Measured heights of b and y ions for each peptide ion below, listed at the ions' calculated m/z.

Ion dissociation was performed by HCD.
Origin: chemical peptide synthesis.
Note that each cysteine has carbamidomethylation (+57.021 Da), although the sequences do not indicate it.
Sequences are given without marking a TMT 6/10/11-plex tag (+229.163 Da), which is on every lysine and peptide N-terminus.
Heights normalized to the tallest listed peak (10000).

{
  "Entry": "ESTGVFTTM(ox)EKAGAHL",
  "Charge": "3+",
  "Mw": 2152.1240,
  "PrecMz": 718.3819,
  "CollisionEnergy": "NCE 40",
  "msms": [[703.382, 10000, "b5"], [604.314, 8198, "b4"], [269.161, 5200, "y2"], [850.451, 3201, "b6"], [359.213, 2400, "b1"], [446.245, 1100, "b2"], [547.292, 1100, "b3"], [951.498, 900, "b7"], [397.219, 800, "y4"], [907.474, 700, "b13^2"], [340.198, 600, "y3"], [468.257, 600, "y5"], [825.514, 600, "y6"], [843.445, 600, "b11^2"], [132.102, 300, "y1"], [954.557, 300, "y7"], [1052.546, 300, "b8"]]
}

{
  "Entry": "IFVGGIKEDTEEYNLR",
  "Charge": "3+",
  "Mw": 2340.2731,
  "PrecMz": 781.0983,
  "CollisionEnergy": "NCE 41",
  "msms": [[343.254, 10000, "b1"], [175.119, 7300, "y1"], [490.323, 7300, "b2"], [924.442, 5400, "y7"], [565.309, 4099, "y4"], [709.426, 3000, "b9^2"], [589.391, 2800, "b3"], [703.434, 2800, "b5"], [694.352, 2500, "y5"], [888.993, 1700, "b12^2"], [646.413, 1500, "b4"], [824.472, 1500, "b11^2"], [288.203, 1400, "y2"], [587.392, 1300, "b7^2"], [1039.469, 1300, "y8"], [876.952, 1200, "y13^2"], [848.441, 1100, "y12^2"], [816.518, 1000, "b6"], [402.246, 900, "y3"], [1000.020, 900, "y15^2"], [1168.512, 900, "y9"], [759.950, 700, "b10^2"], [823.394, 700, "y6"], [651.913, 600, "b8^2"], [763.388, 500, "y10^2"], [1027.546, 300, "b14^2"], [970.524, 200, "b13^2"], [1084.088, 200, "b15^2"], [1525.770, 200, "y10"], [1695.875, 200, "y12"], [1752.897, 200, "y13"], [819.930, 100, "y11^2"]]
}

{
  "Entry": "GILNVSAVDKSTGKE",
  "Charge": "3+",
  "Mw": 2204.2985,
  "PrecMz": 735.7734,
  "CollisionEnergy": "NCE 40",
  "msms": [[554.342, 10000, "y6^2"], [627.403, 7700, "b4"], [400.276, 7202, "b2"], [287.192, 5801, "b1"], [513.360, 4600, "b3"], [726.471, 3401, "b5"], [750.419, 2800, "y5"], [1098.636, 2700, "b9"], [562.340, 2400, "y3"], [663.387, 2200, "y4"], [813.503, 2100, "b6"], [884.540, 1500, "b7"], [903.522, 1400, "y13^2"], [661.390, 1300, "y8^2"], [740.425, 1200, "y10^2"], [505.318, 1100, "y2"], [611.856, 1100, "y7^2"], [983.609, 1000, "b8"], [728.450, 900, "b10^2"], [846.980, 900, "y12^2"], [1107.677, 900, "y6"], [148.060, 800, "y1"], [789.959, 700, "y11^2"], [1222.704, 700, "y7"], [960.064, 600, "y14^2"], [771.966, 500, "b11^2"], [1321.773, 500, "y8"], [1479.842, 500, "y10"], [696.909, 400, "y9^2"]]
}

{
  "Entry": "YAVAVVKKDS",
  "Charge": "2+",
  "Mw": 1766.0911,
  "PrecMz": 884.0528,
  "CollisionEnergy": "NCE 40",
  "msms": [[464.271, 10000, "b2"], [634.376, 8701, "b4"], [393.234, 8301, "b1"], [563.339, 7002, "b3"], [733.445, 5698, "b5"], [831.531, 5000, "b9^2"], [1034.661, 3101, "y5"], [935.593, 3000, "y4"], [1204.767, 3000, "y7"], [832.513, 2900, "b6"], [578.335, 2800, "y3"], [1133.729, 1801, "y6"], [1303.835, 1600, "y8"], [1374.872, 1600, "y9"], [774.018, 900, "b8^2"], [595.389, 600, "b7^2"], [1189.771, 600, "b7"]]
}

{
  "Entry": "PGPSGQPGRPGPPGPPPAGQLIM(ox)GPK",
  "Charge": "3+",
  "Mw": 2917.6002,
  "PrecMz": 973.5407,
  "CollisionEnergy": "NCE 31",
  "msms": [[1121.618, 10000, "b22^2"], [530.350, 8169, "y3"], [1065.076, 8169, "b21^2"], [753.409, 7168, "b6"], [532.296, 5835, "b9^2"], [734.897, 5669, "b14^2"], [1083.606, 5669, "y20^2"], [473.328, 4834, "y2"], [1195.136, 4834, "b23^2"], [384.244, 4666, "b2"], [1008.534, 4500, "b20^2"], [677.385, 4333, "y4"], [1268.189, 4333, "y24^2"], [928.519, 3667, "y17^2"], [1223.647, 3333, "b24^2"], [1296.700, 2500, "y25^2"], [725.918, 2333, "y12^2"], [783.423, 2333, "b15^2"], [851.482, 2333, "y15^2"], [1063.585, 2333, "b9"], [915.994, 2000, "b18^2"], [944.505, 1833, "b19^2"], [1176.146, 1833, "y22^2"], [568.329, 1666, "b4"], [376.276, 1500, "y1"], [790.469, 1500, "y5"], [1353.776, 1500, "y11"], [1450.829, 1333, "y12"], [609.333, 1166, "b11^2"], [754.429, 1166, "y13^2"], [831.949, 1166, "b16^2"], [907.484, 1166, "b8"], [625.351, 1000, "b5"], [1088.634, 1000, "y8"], [1256.723, 1000, "y10"], [1468.786, 1000, "b14"], [657.859, 833, "b12^2"], [903.553, 833, "y6"], [1217.659, 833, "b11"]]
}

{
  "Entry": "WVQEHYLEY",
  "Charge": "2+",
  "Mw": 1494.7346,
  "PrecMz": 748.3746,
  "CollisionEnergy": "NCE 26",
  "msms": [[657.838, 10000, "b8^2"], [536.774, 8701, "b6^2"], [455.243, 7202, "b5^2"], [593.316, 5498, "b7^2"], [772.419, 2300, "b4"], [909.478, 2200, "b5"], [1072.541, 700, "b6"], [643.377, 500, "b3"], [587.271, 300, "y4"], [724.330, 300, "y5"], [311.124, 200, "y2"], [416.250, 200, "b1"], [424.208, 200, "y3"], [515.318, 200, "b2"], [1185.625, 200, "b7"], [853.373, 100, "y6"]]
}

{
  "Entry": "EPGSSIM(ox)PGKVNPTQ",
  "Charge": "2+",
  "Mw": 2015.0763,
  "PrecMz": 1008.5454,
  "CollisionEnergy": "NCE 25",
  "msms": [[829.443, 10000, "y14^2"], [836.461, 8501, "b12^2"], [359.213, 7402, "b1"], [935.511, 4500, "b14^2"], [1069.620, 3799, "y8"], [779.439, 3201, "b11^2"], [947.471, 2600, "b7"], [1657.878, 1700, "y14"], [345.177, 1600, "y3"], [800.435, 1400, "b6"], [729.905, 1200, "b10^2"], [459.220, 1100, "y4"], [1216.656, 800, "y9"], [600.319, 700, "b4"], [687.351, 600, "b5"], [884.987, 600, "b13^2"], [513.287, 400, "b3"], [1671.914, 300, "b12"], [248.124, 200, "y2"], [915.546, 200, "y6"], [972.568, 200, "y7"], [1329.740, 200, "y10"], [1416.772, 200, "y11"], [147.076, 100, "y1"], [456.266, 100, "b2"], [558.288, 100, "y5"], [1101.545, 100, "b9"], [1458.803, 100, "b10"], [1503.804, 100, "y12"]]
}

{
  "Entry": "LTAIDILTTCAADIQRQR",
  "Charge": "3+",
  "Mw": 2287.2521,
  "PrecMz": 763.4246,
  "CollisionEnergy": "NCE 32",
  "msms": [[350.714, 10000, "y5^2"], [743.450, 4199, "b5"], [773.412, 2300, "y13^2"], [343.254, 1700, "b1"], [856.534, 1600, "b6"], [175.119, 1400, "y1"], [444.302, 700, "b2"], [515.339, 700, "b3"], [969.618, 700, "b7"], [973.510, 600, "y17^2"], [303.178, 500, "y2"], [628.423, 500, "b4"], [700.421, 500, "y5"], [294.172, 300, "y4^2"], [408.228, 300, "y6^2"], [479.265, 300, "y8^2"], [922.986, 300, "y16^2"], [443.746, 200, "y7^2"], [559.280, 200, "y9^2"], [609.804, 200, "y10^2"], [660.328, 200, "y11^2"], [815.448, 200, "y6"], [830.925, 200, "y14^2"], [887.467, 200, "y15^2"], [1057.578, 200, "b17^2"], [1070.666, 200, "b8"], [1588.845, 200, "b13"], [230.143, 100, "y3^2"], [587.337, 100, "y4"], [716.870, 100, "y12^2"], [886.485, 100, "y7"], [993.548, 100, "b16^2"]]
}